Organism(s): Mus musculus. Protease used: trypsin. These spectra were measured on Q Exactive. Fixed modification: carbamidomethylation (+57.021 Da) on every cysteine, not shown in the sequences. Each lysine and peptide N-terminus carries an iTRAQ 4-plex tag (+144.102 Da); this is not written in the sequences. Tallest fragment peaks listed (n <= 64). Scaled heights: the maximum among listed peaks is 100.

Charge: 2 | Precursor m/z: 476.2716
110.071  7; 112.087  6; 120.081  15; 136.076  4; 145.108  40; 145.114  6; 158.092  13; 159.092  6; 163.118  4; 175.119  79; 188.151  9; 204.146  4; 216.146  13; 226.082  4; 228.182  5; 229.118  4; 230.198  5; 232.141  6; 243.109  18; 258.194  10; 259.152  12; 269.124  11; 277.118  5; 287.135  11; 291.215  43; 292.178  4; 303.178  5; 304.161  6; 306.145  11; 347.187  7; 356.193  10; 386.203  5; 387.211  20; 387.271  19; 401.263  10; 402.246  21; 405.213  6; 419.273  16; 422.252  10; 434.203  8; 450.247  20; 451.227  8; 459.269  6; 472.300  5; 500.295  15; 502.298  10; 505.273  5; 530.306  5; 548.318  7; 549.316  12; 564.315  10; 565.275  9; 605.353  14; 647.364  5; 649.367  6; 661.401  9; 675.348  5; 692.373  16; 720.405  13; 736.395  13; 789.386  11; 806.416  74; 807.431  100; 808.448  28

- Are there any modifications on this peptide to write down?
  No reportable modification.

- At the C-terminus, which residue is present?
  Residue: arginine (R).

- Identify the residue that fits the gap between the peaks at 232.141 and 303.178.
  Taking the difference yields 71.037, in agreement with alanine (A), residue mass 71.037.

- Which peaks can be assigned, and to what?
  y1 at 175.119, tag ion at 145.108, b3 at 450.247, imm(F) at 120.081, y1-NH3 at 158.092, y6 at 720.405, b4 at 549.316, y2-NH3 at 287.135, y4 at 502.298, a3 at 422.252, b1 at 232.141, y5 at 649.367, y2 at 304.161, imm(R-NH3) at 112.087, b2 at 303.178, y3-NH3 at 386.203, a1 at 204.146

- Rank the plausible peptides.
  * SAFVVER (99%)

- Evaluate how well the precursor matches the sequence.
  Since the calculated m/z is 476.2726, the error works out to -2.2 ppm.

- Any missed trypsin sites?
  Zero.

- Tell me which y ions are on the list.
  y1, y2, y4, y5 and y6.